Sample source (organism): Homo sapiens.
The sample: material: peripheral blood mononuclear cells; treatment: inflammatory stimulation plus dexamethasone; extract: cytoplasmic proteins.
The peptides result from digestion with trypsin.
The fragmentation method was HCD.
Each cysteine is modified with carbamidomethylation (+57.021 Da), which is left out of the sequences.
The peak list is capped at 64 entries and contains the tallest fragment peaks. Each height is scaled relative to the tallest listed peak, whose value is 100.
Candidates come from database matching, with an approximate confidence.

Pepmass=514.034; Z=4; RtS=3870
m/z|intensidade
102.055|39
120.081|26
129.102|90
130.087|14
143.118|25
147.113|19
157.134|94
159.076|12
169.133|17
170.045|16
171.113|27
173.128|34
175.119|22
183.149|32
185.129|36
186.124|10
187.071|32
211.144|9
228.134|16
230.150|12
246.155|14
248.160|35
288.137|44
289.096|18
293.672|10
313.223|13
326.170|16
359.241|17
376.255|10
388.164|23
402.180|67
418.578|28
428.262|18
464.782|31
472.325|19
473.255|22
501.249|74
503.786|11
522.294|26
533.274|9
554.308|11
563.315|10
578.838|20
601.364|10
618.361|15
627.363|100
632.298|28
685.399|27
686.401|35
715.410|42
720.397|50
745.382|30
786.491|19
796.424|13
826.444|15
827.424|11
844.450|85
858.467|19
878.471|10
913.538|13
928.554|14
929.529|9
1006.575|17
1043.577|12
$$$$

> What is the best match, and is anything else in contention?
[+43.0058]-IMNVIGEPIDERGPIKTK - very high

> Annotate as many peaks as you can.
627.363 y11²⁺ | 129.102 a1 | 501.249 b4 | 402.180 b3 | 720.397 y13²⁺ | 288.137 b2 | 102.055 Imm-E | 248.160 y2 | 464.782 y8²⁺ | 418.578 y11³⁺ | 522.294 y9²⁺ | 473.255 a4 | 578.838 y10²⁺ | 147.113 y1 | 326.170 internal-PID | 618.361 y11-H2O²⁺ | 928.554 y8 | 130.087 y1-NH3 | 230.150 y2-H2O | 1043.577 y9 | 376.255 y3

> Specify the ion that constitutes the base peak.
The peak at m/z 627.363 belongs to y11²⁺, i.e. the last 11 residues (PIDERGPIKTK), charge 2+.

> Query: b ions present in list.
b2, b3 and b4.

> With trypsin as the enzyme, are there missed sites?
Number missed: 2, directly after R12 and K16.

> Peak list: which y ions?
y1, y2, y3, y8, y9, y10, y11 and y13.